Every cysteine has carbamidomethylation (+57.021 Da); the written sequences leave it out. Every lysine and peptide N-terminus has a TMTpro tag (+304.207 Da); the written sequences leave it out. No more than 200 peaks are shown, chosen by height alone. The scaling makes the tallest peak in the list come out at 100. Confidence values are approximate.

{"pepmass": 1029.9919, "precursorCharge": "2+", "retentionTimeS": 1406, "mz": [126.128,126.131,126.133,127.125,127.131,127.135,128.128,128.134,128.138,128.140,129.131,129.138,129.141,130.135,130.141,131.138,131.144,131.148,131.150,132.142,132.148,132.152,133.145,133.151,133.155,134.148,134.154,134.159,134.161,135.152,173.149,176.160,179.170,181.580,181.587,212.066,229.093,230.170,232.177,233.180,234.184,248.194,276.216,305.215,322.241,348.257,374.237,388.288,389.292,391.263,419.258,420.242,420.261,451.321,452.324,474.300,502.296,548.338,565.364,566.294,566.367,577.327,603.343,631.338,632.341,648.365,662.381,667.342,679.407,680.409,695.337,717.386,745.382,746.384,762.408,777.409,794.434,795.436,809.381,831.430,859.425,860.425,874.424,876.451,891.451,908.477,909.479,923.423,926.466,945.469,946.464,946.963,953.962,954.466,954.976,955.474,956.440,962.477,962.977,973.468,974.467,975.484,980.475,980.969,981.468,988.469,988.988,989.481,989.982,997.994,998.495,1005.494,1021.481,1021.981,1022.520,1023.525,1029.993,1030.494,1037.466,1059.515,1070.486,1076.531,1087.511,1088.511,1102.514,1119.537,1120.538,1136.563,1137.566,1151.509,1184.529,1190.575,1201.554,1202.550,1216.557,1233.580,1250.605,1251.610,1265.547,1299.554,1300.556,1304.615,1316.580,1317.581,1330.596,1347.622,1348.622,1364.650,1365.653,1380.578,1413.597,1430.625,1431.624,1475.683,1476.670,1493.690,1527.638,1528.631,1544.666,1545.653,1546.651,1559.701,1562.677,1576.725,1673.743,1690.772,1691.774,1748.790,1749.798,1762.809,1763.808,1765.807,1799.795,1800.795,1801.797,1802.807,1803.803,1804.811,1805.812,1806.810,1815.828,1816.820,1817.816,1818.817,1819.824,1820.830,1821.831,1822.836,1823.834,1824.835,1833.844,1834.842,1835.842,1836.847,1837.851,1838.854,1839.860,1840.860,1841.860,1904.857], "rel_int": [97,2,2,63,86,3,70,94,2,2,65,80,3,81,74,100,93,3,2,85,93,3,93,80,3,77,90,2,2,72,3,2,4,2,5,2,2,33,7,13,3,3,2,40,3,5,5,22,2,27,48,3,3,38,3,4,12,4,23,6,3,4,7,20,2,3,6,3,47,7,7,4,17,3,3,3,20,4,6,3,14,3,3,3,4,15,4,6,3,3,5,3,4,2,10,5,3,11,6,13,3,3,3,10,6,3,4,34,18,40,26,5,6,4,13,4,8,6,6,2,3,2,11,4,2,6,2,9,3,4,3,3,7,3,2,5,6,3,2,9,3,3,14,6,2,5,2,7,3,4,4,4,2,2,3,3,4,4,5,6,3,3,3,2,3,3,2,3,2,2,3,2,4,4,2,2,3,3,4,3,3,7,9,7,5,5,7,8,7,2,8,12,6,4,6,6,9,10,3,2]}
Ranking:
1. NM[+15.9949]ENNNNNDNNK (confidence 99%)
Molecular formula: C68[13C]14H133N23[15N]4O32S; Calculated mass: 2057.9682 Da; Error: +0.5 ppm; Matched intensity: 81%; Backbone bonds with an ion: 11 of 11
Fragment matches:
126.128 → reporter
126.131 → reporter
126.133 → reporter
127.125 → reporter
127.131 → reporter
127.135 → reporter
128.128 → reporter
128.134 → reporter
128.138 → reporter
128.140 → reporter
129.131 → reporter
129.138 → reporter
129.141 → reporter
130.135 → reporter
130.141 → reporter
131.138 → reporter
131.144 → reporter
131.148 → reporter
131.150 → reporter
132.142 → reporter
132.148 → reporter
132.152 → reporter
133.145 → reporter
133.151 → reporter
133.155 → reporter
134.148 → reporter
134.154 → reporter
134.159 → reporter
134.161 → reporter
135.152 → reporter
305.215 → cleaved tag
391.263 → a1
419.258 → b1
420.261 → b1 iso1
451.321 → y1
452.324 → y1 iso1
502.296 → b2-CH4SO
548.338 → y2-NH3
565.364 → y2
566.294 → b2
566.367 → y2 iso1
631.338 → b3-CH4SO
632.341 → b3-CH4SO iso1
662.381 → y3-NH3
667.342 → a3
679.407 → y3
680.409 → y3 iso1
695.337 → b3
745.382 → b4-CH4SO
746.384 → b4-CH4SO iso1
777.409 → y4-NH3
794.434 → y4
795.436 → y4 iso1
809.381 → b4
859.425 → b5-CH4SO
860.425 → b5-CH4SO iso1
891.451 → y5-NH3
908.477 → y5
909.479 → y5 iso1
923.423 → b5
973.468 → b6-CH4SO
974.467 → b6-CH4SO iso1
997.994 → precursor-CH4SO++
998.495 → precursor-CH4SO++ iso1
1005.494 → y6-NH3
1021.481 → precursor-NH3++
1021.981 → precursor-NH3++ iso1
1022.520 → y6
1023.525 → y6 iso1
1029.993 → precursor++
1030.494 → precursor++ iso1
1037.466 → b6
1087.511 → b7-CH4SO
1088.511 → b7-CH4SO iso1
1119.537 → y7-NH3
1120.538 → y7-NH3 iso1
1136.563 → y7
1137.566 → y7 iso1
1151.509 → b7
1201.554 → b8-CH4SO
1202.550 → b8-CH4SO iso1
1233.580 → y8-NH3
1250.605 → y8
1251.610 → y8 iso1
1265.547 → b8
1316.580 → b9-CH4SO
1317.581 → b9-CH4SO iso1
1347.622 → y9-NH3
1348.622 → y9-NH3 iso1
1364.650 → y9
1365.653 → y9 iso1
1380.578 → b9
1430.625 → b10-CH4SO
1431.624 → b10-CH4SO iso1
1475.683 → y10-H2O
1476.670 → y10-NH3
1493.690 → y10
1544.666 → b11-CH4SO
1576.725 → y11-CH4SO

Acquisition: The sample comes from Plasmodium falciparum 3D7. Conditions of this sample: strain: 3D7; material: schizonts; treatment: compound 2 for 2 h then washout for 15 min; extract: phosphopeptides (SMOAC TiO2 and Fe-NTA), high pH reversed-phase fraction; tmt mix: PKG-GFP control, pkg T695A and pkg T695E lines (rapamycin treated), 3 biological x 2 technical replicates; fraction: 4. Digest: trypsin. Mass spectrometer Orbitrap Eclipse, fragmentation HCD.